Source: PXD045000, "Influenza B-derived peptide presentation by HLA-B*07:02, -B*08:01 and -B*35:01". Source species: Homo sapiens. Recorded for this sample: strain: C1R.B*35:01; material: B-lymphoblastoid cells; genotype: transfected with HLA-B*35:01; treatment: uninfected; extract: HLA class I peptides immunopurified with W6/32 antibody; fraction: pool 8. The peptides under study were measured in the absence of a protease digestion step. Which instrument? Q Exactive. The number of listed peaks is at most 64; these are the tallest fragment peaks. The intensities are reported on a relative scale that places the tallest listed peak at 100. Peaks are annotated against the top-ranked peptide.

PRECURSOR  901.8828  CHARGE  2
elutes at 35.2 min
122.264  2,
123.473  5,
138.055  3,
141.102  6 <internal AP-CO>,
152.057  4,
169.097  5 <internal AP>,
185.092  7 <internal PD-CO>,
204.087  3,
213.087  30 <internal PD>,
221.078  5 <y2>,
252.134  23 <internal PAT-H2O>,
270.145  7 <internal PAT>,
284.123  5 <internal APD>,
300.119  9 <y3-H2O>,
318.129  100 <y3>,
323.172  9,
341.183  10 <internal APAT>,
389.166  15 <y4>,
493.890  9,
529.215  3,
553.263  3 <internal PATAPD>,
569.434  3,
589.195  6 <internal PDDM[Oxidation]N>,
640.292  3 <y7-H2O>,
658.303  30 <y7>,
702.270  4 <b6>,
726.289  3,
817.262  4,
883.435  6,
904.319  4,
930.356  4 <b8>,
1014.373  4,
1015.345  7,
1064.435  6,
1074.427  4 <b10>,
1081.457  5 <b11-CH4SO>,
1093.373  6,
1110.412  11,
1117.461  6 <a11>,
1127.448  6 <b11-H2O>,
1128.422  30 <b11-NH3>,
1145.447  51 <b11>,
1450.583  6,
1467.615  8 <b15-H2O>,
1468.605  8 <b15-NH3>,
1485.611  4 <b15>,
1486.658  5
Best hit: LPDDM[Oxidation]NNNSGAPATAPDS
Confidence: 90%
Elemental formula: C71H111N21O32S; Intensity explained: 80%; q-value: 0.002; Protein: Membralin (TMEM259, Q4ZIN3)